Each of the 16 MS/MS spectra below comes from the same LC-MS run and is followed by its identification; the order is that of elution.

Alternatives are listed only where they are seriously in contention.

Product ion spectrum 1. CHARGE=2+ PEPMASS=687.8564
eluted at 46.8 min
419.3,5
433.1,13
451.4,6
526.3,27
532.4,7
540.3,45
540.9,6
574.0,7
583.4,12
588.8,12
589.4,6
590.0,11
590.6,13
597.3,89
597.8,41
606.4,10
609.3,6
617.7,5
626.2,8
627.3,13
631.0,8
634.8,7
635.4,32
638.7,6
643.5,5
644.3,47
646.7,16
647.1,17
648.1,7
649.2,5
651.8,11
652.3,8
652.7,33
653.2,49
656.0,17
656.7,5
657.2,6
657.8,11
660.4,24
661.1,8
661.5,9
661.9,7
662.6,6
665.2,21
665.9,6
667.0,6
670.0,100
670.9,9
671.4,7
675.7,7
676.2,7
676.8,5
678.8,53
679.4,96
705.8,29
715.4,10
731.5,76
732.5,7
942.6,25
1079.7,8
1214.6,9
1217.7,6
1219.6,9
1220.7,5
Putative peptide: (tmtpro)-NIGAAPNHNY
ID confidence: high, 99%
Ions assigned:
419.3 → b1
433.1 → y3
532.4 → b2
540.3 → b8^2
589.4 → b3
597.3 → b9^2
627.3 → y5-NH3
643.5 → b4-NH3
644.3 → y5
660.4 → b4
678.8 → precursor-H2O^2
715.4 → y6
731.5 → b5
732.5 → b5 13C
942.6 → b7
1079.7 → b8

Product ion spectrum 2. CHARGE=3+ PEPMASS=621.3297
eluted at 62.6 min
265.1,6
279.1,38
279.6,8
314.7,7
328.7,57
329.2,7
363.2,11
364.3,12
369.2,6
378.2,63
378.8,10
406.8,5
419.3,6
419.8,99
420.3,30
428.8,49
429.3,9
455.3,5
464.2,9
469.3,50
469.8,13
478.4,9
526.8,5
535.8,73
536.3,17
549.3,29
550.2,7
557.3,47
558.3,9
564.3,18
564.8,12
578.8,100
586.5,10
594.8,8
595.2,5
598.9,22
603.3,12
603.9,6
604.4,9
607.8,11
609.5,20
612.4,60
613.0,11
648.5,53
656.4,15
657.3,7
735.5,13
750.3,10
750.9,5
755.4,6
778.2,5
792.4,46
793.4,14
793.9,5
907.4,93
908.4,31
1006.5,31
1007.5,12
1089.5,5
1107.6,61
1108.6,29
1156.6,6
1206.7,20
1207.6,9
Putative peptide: (tmtpro)-N(deam)HVVTVDGSVWSTR
ID confidence: fairly high, 95%
Ions assigned:
279.1 → b2^2
328.7 → b3^2
363.2 → y3
378.2 → b4^2
420.3 → b1
428.8 → b5^2
478.4 → b6^2
526.8 → b7-H2O^2
535.8 → b7^2
549.3 → y4
550.2 → y4 13C
557.3 → b2
558.3 → b2 13C
564.3 → b8^2
594.8 → y11-H2O^2
598.9 → b9-H2O^2
603.9 → y11^2
607.8 → b9^2
648.5 → y5 or b10-H2O^2
656.4 → b3
735.5 → y6
750.3 → b11^2
755.4 → b4
792.4 → y7
793.4 → y7 13C
793.9 → b12^2
907.4 → y8
908.4 → y8 13C
1006.5 → y9
1007.5 → y9 13C
1089.5 → y10-H2O
1107.6 → y10
1108.6 → y10 13C
1206.7 → y11
1207.6 → y11 13C

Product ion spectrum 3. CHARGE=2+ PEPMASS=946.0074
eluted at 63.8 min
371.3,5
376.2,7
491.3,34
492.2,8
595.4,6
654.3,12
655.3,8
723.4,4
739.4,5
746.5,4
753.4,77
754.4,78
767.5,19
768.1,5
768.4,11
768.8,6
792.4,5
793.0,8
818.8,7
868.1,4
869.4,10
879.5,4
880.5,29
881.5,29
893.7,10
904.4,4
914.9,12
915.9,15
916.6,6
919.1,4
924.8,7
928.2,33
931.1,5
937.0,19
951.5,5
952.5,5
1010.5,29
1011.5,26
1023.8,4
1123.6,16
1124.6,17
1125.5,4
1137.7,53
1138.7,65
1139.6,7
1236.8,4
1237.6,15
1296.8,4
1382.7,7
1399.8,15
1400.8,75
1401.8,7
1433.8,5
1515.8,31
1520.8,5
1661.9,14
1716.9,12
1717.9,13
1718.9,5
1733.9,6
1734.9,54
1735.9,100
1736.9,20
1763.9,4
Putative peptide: (tmtpro)-ADYLIAADGTHSPVR via the M+1 peak
ID confidence: high, 99%
Ions assigned:
371.3 → y3
376.2 → b1
491.3 → b2
492.2 → b2 13C
595.4 → y5
654.3 → b3
739.4 → a4
753.4 → y7
767.5 → b4
880.5 → b5
951.5 → b6
1010.5 → y10
1123.6 → y11
1137.7 → b8
1236.8 → y12
1382.7 → y13-NH3
1399.8 → y13

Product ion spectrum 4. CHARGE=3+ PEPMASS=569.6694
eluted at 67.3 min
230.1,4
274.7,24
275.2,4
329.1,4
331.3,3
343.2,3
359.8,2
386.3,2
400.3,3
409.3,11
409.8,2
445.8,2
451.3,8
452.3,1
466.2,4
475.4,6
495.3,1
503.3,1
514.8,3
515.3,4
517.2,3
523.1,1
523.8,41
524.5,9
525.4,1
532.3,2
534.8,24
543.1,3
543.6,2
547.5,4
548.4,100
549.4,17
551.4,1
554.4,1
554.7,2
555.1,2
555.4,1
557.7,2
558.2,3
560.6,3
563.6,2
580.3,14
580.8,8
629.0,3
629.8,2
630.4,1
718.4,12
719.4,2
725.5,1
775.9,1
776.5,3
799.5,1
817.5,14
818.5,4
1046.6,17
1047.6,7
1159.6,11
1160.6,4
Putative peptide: (tmtpro)-GIGN(deam)AVNDLPK(tmtpro)
ID confidence: high, 98%
Ions assigned:
274.7 → y2^2
331.3 → y3^2
400.3 → b6-H2O^2
409.3 → b6^2
445.8 → y5^2
451.3 → y1
452.3 → y1 13C
466.2 → b7^2
475.4 → b2
514.8 → b8-H2O^2
523.8 → b8^2
532.3 → b3
548.4 → y2
549.4 → y2 13C
580.3 → b9^2
629.0 → b10^2
718.4 → b5
719.4 → b5 13C
776.5 → y4
817.5 → b6
818.5 → b6 13C
1046.6 → b8
1047.6 → b8 13C
1159.6 → b9
1160.6 → b9 13C

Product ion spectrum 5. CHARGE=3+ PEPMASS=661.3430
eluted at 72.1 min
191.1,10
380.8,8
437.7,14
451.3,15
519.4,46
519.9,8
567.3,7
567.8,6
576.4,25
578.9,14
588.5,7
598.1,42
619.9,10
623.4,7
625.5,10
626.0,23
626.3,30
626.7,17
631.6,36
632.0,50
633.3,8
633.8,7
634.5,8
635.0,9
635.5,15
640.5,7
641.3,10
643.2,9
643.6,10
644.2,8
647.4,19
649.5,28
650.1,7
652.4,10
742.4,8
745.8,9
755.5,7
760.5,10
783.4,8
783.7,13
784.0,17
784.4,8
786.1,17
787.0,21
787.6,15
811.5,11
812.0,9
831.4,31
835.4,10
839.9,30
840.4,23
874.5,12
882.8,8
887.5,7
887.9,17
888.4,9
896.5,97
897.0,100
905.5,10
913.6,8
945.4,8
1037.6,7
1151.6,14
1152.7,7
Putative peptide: (tmtpro)-DVQLNYNPTGSGAGITA
ID confidence: fairly high, 90%
Ions assigned:
191.1 → y2
519.4 → b2
576.4 → y7
647.4 → b3
742.4 → b4-H2O
760.5 → b4
811.5 → b13^2
831.4 → y10
839.9 → b14^2
874.5 → b5
887.5 → b15-H2O^2
896.5 → b15^2
945.4 → y11
1037.6 → b6
1151.6 → b7
1152.7 → b7 13C

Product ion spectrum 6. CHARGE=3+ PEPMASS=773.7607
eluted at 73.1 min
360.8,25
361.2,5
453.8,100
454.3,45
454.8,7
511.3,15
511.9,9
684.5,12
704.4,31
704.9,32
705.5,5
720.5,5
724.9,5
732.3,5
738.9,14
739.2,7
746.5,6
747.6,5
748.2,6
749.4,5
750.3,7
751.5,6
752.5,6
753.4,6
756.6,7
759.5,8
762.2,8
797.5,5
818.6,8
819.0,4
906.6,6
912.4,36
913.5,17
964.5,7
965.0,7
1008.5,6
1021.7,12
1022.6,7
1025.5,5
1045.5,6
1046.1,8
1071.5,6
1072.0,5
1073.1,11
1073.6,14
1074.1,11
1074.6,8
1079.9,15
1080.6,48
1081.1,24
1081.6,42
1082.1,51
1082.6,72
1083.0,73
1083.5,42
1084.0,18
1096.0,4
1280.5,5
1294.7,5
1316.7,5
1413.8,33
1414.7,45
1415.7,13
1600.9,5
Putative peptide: (tmtpro)-SYEIDLTTAN(deam)ADK(tmtpro)LR
ID confidence: high, 99%
Ions assigned:
360.8 → y3^2
453.8 → y5^2
511.3 → y6^2
684.5 → b3
704.4 → y10^2
720.5 → y3
762.2 → y11^2
797.5 → b4
818.6 → y12^2 or y4-NH3
906.6 → y5
912.4 → b5
913.5 → b5 13C
964.5 → y14^2
1021.7 → y6
1022.6 → y6 13C
1025.5 → b6
1073.1 → b14^2
1294.7 → y9
1413.8 → b10

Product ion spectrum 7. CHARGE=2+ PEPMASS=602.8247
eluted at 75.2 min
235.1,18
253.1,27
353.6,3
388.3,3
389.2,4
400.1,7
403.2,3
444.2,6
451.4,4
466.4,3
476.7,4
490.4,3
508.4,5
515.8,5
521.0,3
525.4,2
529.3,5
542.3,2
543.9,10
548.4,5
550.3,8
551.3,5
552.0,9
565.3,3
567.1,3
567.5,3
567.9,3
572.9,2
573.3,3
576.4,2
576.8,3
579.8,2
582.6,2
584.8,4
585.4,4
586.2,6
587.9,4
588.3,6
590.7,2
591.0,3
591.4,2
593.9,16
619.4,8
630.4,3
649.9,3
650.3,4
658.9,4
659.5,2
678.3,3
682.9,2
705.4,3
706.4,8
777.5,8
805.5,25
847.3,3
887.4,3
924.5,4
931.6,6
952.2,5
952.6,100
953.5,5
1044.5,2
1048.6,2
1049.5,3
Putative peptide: (tmtpro)-SGVAWFPH
ID confidence: high, 99%
Ions assigned:
235.1 → y2-H2O
253.1 → y2
400.1 → y3
548.4 → b3
586.2 → y4
591.4 → a4
593.9 → precursor-H2O^2
619.4 → b4
777.5 → a5
805.5 → b5
924.5 → a6
952.6 → b6
953.5 → b6 13C
1049.5 → b7

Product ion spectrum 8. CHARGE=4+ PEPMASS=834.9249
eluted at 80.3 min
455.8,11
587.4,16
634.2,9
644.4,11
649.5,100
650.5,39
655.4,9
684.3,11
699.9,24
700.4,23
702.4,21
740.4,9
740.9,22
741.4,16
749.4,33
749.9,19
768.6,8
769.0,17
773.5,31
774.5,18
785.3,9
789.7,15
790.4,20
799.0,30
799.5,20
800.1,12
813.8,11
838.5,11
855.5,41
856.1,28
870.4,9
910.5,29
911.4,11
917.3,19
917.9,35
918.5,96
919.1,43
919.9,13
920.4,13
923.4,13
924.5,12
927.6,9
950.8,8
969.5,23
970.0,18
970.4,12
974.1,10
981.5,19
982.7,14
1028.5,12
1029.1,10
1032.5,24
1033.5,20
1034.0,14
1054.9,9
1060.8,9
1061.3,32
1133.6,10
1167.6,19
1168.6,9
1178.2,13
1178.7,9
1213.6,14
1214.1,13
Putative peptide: (tmtpro)-LEQNQDTHQVVLWC(cam)LGEAHADVALER via the M+1 peak
ID confidence: high, 99%
Ions assigned:
455.8 → y8^2
587.4 → y5
684.3 → y6-H2O
699.9 → b9^2
702.4 → y6
749.4 → b10^2
773.5 → y7
774.5 → y7 13C
799.0 → b11^2
813.8 → y14^2
855.5 → b12^2 or b19^3
870.4 → y15^2
910.5 → y8
911.4 → y8 13C
920.4 → y16^2
969.5 → y17^2
981.5 → y9
982.7 → y9 13C
1028.5 → b14^2
1032.5 → b6
1133.6 → b7
1167.6 → y11
1168.6 → y11 13C
1178.2 → b17^2
1213.6 → b18^2

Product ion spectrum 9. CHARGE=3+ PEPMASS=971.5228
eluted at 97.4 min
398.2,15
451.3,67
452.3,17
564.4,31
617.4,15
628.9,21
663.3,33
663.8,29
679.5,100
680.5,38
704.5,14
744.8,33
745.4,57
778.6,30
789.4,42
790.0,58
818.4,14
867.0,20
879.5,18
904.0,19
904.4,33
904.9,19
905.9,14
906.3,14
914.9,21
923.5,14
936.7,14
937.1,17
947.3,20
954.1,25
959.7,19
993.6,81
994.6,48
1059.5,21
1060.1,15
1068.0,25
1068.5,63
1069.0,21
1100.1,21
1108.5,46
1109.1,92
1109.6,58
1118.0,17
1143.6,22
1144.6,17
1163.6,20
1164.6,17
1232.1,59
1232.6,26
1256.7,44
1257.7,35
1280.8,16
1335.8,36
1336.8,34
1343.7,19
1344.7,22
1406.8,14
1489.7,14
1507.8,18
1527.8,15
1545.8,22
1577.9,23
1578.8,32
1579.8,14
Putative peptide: (tmtpro)-AGAISYFELSYAGDGINTVDLK(tmtpro)
ID confidence: high, 99%
Ions assigned:
451.3 → y1
452.3 → y1 13C
564.4 → y2
617.4 → b4
628.9 → b9^2
679.5 → y3
680.5 → y3 13C
704.5 → b5
778.6 → y4
789.4 → b12^2
818.4 → b13^2
879.5 → y5
904.4 → b15^2
993.6 → y6
994.6 → y6 13C
1068.5 → b18^2
1108.5 → b19-H2O^2
1118.0 → b19^2
1143.6 → b8
1144.6 → b8 13C
1163.6 → y8
1164.6 → y8 13C
1232.1 → b21^2
1256.7 → b9
1257.7 → b9 13C
1335.8 → y10
1336.8 → y10 13C
1343.7 → b10
1406.8 → y11
1577.9 → b12

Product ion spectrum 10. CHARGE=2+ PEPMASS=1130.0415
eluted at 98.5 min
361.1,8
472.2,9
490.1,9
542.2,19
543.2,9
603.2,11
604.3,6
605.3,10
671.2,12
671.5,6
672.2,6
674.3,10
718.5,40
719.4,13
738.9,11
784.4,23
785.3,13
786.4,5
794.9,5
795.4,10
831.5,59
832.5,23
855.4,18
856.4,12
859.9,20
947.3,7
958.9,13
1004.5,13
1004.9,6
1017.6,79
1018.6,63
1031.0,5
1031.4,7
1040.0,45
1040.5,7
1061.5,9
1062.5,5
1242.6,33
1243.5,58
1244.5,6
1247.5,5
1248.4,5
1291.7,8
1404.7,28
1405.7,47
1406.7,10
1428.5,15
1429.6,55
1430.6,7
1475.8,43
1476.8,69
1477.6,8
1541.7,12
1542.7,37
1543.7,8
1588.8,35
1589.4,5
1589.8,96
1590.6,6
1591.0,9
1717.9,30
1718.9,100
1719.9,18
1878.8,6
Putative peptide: (tmtpro)-GDQILWNC(cam)LALEC(cam)EAY
ID confidence: high, 99%
Ions assigned:
542.2 → y4
543.2 → y4 13C
605.3 → b3
671.2 → y5
718.5 → b4
719.4 → b4 13C
784.4 → y6
785.3 → y6 13C
831.5 → b5
832.5 → b5 13C
855.4 → y7
856.4 → y7 13C
1017.6 → b6
1018.6 → b6 13C
1242.6 → y10
1291.7 → b8
1404.7 → b9
1428.5 → y11
1475.8 → b10
1541.7 → y12
1588.8 → b11
1717.9 → b12

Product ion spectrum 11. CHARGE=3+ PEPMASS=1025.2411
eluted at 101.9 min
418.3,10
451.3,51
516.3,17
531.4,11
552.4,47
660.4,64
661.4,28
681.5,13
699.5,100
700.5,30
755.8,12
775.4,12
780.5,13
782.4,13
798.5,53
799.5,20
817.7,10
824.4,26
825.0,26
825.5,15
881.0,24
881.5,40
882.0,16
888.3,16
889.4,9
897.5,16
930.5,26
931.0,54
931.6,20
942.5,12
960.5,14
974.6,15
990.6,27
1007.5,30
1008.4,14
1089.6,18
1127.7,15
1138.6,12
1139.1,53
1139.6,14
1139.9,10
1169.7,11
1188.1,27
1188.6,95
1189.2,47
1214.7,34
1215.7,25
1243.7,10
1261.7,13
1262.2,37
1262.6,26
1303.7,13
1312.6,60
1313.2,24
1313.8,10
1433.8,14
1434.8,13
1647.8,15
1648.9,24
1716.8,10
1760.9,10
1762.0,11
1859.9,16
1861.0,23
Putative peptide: (tmtpro)-ILEPGQLNTYDVLVSDDVVFTK(tmtpro)
ID confidence: high, 99%
Ions assigned:
418.3 → b1
451.3 → y1
531.4 → b2
552.4 → y2
660.4 → b3
661.4 → b3 13C
681.5 → y3-H2O
699.5 → y3
700.5 → y3 13C
775.4 → b11^2
780.5 → y4-H2O
798.5 → y4
799.5 → y4 13C
824.4 → b12^2
881.0 → b13^2
897.5 → y5
930.5 → b14^2
942.5 → b6
1127.7 → y7
1138.6 → b18^2
1169.7 → b8
1188.6 → b19^2
1214.7 → y8
1215.7 → y8 13C
1262.2 → b20^2
1312.6 → b21^2
1313.8 → y9
1433.8 → b10
1434.8 → b10 13C
1647.8 → b12
1760.9 → b13
1762.0 → b13 13C
1859.9 → b14
1861.0 → b14 13C

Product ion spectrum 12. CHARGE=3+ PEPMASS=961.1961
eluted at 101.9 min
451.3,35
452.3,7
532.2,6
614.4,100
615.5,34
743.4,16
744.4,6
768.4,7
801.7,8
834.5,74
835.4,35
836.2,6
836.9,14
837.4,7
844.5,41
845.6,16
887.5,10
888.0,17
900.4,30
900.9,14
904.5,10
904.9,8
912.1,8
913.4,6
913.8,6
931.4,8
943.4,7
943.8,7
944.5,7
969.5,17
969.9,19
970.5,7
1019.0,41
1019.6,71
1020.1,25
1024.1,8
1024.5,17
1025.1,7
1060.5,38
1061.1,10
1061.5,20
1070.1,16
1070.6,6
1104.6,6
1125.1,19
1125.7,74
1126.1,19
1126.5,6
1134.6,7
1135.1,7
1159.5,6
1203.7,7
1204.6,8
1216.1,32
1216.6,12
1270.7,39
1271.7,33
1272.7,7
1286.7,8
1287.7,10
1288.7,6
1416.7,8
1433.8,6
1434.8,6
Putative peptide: (tmtpro)-LDDSVPEPLPGAVTELVTEYK(tmtpro) via the M+1 peak
ID confidence: high, 99%
Ions assigned:
451.3 → y1
452.3 → y1 13C
614.4 → y2
615.5 → y2 13C
743.4 → y3
744.4 → y3 13C
834.5 → b5
835.4 → b5 13C
844.5 → y4
845.6 → y4 13C
931.4 → b6
943.4 → y5
969.9 → b16^2
1019.0 → b17^2
1024.5 → y16^2
1060.5 → b7
1070.1 → b18^2
1125.1 → b19-H2O^2
1216.1 → b20^2
1270.7 → b9
1271.7 → b9 13C
1286.7 → y8

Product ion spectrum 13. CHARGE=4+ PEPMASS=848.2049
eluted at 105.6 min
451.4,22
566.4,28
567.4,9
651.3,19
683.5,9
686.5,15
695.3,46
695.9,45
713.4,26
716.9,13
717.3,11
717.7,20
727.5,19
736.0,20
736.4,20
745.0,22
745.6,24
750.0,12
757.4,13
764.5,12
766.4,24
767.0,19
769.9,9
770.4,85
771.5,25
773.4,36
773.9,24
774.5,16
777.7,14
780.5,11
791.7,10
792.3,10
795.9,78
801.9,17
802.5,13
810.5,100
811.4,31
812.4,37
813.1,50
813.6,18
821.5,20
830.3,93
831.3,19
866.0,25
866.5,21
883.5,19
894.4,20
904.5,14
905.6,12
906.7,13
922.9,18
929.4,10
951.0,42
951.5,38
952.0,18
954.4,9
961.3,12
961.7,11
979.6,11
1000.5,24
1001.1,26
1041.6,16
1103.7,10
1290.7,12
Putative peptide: (tmtpro)-FEAGTPPVSQAVGLGAAVDYLSAIGM(ox)DK(tmtpro) via the M+1 peak
ID confidence: high, 99%
Ions assigned:
451.4 → y1
566.4 → y2
567.4 → y2 13C
713.4 → y3
716.9 → y10^2
770.4 → y4
771.5 → y4 13C
810.5 → b5
811.4 → b5 13C
830.3 → b14^2
866.0 → y14^2
883.5 → y5
951.0 → y16^2
1000.5 → y17^2
1041.6 → y7
1103.7 → b8
1290.7 → y23^2 or a10

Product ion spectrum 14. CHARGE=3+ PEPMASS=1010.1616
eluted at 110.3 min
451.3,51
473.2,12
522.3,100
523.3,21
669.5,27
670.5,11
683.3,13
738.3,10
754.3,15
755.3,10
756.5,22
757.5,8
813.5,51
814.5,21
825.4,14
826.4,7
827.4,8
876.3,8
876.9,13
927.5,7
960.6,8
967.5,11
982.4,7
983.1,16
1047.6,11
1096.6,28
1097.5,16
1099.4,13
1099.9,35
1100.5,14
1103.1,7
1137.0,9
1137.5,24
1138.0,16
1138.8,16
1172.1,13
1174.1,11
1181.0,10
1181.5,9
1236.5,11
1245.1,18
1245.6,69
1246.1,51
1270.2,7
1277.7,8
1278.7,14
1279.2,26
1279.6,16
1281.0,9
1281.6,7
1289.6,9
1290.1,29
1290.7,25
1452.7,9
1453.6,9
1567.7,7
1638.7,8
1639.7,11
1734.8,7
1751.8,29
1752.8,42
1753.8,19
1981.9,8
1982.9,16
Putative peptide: DGGGGEPLAADGVGDLADAITESFGSFAK(tmtpro)
ID confidence: high, 99%
Ions assigned:
451.3 → y1
473.2 → b6
522.3 → y2
523.3 → y2 13C
669.5 → y3
670.5 → y3 13C
683.3 → b8
754.3 → b9
756.5 → y4
757.5 → y4 13C
813.5 → y5
814.5 → y5 13C
825.4 → b10
826.4 → b10 13C
876.9 → b20^2
960.6 → y6
982.4 → b22-H2O^2
1047.6 → y7
1096.6 → b13
1097.5 → b13 13C
1099.9 → b24-H2O^2
1137.5 → b25^2
1138.0 → y20^2
1181.0 → b26^2
1245.1 → b27-H2O^2
1277.7 → y9
1279.2 → y23^2
1289.6 → b28^2
1452.7 → b17
1453.6 → b17 13C
1567.7 → b18
1638.7 → b19
1639.7 → b19 13C
1751.8 → b20
1981.9 → b22

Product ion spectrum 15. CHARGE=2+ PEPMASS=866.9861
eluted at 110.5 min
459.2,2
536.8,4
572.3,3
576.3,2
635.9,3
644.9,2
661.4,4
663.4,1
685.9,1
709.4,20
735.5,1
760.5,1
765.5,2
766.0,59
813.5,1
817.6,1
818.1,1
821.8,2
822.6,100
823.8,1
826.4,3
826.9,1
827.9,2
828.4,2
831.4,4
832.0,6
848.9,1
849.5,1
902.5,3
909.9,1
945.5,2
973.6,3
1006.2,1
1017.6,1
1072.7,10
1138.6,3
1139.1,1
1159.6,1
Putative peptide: (tmtpro)-GIDAAVAAVSEELLA
ID confidence: fairly high, 90%
Ions assigned:
572.3 → b3-H2O
973.6 → b8
1072.7 → y11 or b9

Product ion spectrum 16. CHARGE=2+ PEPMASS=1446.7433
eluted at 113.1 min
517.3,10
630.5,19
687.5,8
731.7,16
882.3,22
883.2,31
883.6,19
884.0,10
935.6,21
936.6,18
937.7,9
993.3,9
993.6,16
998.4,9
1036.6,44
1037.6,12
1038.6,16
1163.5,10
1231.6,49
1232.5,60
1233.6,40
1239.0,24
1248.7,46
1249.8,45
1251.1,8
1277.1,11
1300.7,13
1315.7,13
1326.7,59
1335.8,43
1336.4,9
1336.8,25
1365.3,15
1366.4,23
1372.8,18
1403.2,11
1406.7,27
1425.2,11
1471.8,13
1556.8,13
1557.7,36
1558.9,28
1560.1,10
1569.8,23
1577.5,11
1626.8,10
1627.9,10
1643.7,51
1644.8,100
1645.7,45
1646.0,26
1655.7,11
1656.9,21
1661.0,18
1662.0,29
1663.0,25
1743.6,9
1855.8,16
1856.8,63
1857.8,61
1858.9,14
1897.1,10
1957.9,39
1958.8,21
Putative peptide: (tmtpro)-VLLTGFTPDSPLDSFDAFVDFAGR via the M+1 peak
ID confidence: fairly high, 90%
Ions assigned:
517.3 → b2
630.5 → b3
731.7 → b4
935.6 → b6
1036.6 → b7
1037.6 → b7 13C
1231.6 → y11
1248.7 → b9
1249.8 → b9 13C
1335.8 → b10
1556.8 → y14
1626.8 → y15-NH3
1627.9 → y15-NH3 13C
1643.7 → y15
1661.0 → b13
1855.8 → y17

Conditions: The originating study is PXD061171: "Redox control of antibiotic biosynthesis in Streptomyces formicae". Origin (species): Streptomyces formicae. Sample conditions: material: whole-cell biomass; medium: SFM agar; time: 5 days growth. The proteins were cleaved with trypsin. Mass spectrometer: Orbitrap Eclipse. Fragmentation method: CID. MS2 resolution: low (0.5 m/z tolerance).